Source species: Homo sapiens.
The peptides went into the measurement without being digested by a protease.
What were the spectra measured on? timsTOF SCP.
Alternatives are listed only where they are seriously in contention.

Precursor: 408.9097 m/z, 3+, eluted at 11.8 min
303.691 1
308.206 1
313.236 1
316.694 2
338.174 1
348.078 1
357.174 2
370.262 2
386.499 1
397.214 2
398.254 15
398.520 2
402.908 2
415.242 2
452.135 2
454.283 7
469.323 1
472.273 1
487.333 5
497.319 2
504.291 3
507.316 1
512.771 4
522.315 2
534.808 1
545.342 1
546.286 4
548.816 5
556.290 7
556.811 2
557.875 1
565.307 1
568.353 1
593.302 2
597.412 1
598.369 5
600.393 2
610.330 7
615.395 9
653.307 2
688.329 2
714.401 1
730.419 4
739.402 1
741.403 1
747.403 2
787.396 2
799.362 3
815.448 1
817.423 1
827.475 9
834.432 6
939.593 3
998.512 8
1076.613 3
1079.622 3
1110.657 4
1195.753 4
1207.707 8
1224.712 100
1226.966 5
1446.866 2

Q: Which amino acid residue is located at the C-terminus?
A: It is lysine (K).

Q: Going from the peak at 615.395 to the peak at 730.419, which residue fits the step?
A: The two peaks differ by 115.024; this matches aspartate (D), residue mass 115.027.

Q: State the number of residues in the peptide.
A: Length: 10 residues.

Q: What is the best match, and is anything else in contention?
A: RLQPDQLRAK (confidence 99%)

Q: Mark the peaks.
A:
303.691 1 n/a
308.206 1 y5++
313.236 1 n/a
316.694 2 n/a
338.174 1 n/a
348.078 1 n/a
357.174 2 int(DQL)
370.262 2 a3
386.499 1 n/a
397.214 2 n/a
398.254 15 b3
398.520 2 n/a
402.908 2 precursor-H2O+++
415.242 2 n/a
452.135 2 n/a
454.283 7 n/a
469.323 1 y4-H2O
472.273 1 n/a
487.333 5 y4
497.319 2 n/a
504.291 3 b8++
507.316 1 n/a
512.771 4 n/a
522.315 2 n/a
534.808 1 y9++
545.342 1 n/a
546.286 4 n/a
548.816 5 n/a
556.290 7 n/a
556.811 2 n/a
557.875 1 n/a
565.307 1 n/a
568.353 1 n/a
593.302 2 b5-NH3
597.412 1 n/a
598.369 5 y5-NH3
600.393 2 n/a
610.330 7 b5
615.395 9 y5
653.307 2 n/a
688.329 2 n/a
714.401 1 n/a
730.419 4 y6
739.402 1 n/a
741.403 1 n/a
747.403 2 n/a
787.396 2 n/a
799.362 3 n/a
815.448 1 n/a
817.423 1 n/a
827.475 9 y7
834.432 6 n/a
939.593 3 n/a
998.512 8 n/a
1076.613 3 n/a
1079.622 3 n/a
1110.657 4 n/a
1195.753 4 n/a
1207.707 8 n/a
1224.712 100 precursor
1226.966 5 n/a
1446.866 2 n/a